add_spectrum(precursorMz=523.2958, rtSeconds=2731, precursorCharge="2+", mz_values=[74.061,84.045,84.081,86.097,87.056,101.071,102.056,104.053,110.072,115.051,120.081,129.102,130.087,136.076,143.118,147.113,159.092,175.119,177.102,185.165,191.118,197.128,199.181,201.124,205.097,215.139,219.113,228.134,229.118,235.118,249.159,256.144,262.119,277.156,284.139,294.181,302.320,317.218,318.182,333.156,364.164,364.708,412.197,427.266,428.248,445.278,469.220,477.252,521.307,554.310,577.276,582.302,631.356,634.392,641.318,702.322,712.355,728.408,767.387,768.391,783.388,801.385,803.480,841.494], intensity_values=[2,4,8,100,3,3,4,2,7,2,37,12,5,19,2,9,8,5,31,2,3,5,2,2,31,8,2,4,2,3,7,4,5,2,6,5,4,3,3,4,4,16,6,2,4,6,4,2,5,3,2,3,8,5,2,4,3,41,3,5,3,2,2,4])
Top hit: GFLPWQGLK
Confidence in the match: high
Modified residues: none
Intensity explained: 70%
Protein match: Casein kinase I (QR46_3910, A0A132NQ19)
Protein positions: 208-216
Protein's organism: Giardia duodenalis
Precursor neutral mass: 1044.577 Da
Annotation: imm. L/I 86.097, y(6) 728.408, imm. F 120.081, b(2) 205.097, a(2) 177.102, y(6)²⁺ 364.708, y(1)-H2O 129.102, y(1) 147.113, y(5) 631.356, imm. W 159.092, imm. K-NH3 84.081, int(PW) 284.139, int(PWQ) 412.197, y(4) 445.278, y(1)-NH3 130.087, y(4)-NH3 428.248, imm. Q-NH3 84.045, y(7) 841.494, int(PW-CO) 256.144, int(PWQG) 469.220, int(PWQGL) 582.302, y(3) 317.218, b(3) 318.182, imm. Q 101.071, y(4)-H2O 427.266

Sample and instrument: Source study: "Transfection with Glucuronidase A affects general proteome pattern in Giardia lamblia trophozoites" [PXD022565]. Sample organism: Giardia duodenalis assemblage B. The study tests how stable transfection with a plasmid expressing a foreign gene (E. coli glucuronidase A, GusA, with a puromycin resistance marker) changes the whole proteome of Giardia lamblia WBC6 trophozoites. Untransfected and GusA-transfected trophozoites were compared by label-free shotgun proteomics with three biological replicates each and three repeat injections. Conditions of this sample: strain: WBC6; material: trophozoites; genotype: wild type (untransfected); medium: modified TYI-S-33. Proteolysis: trypsin. Data were collected with HCD fragmentation on Q Exactive HF.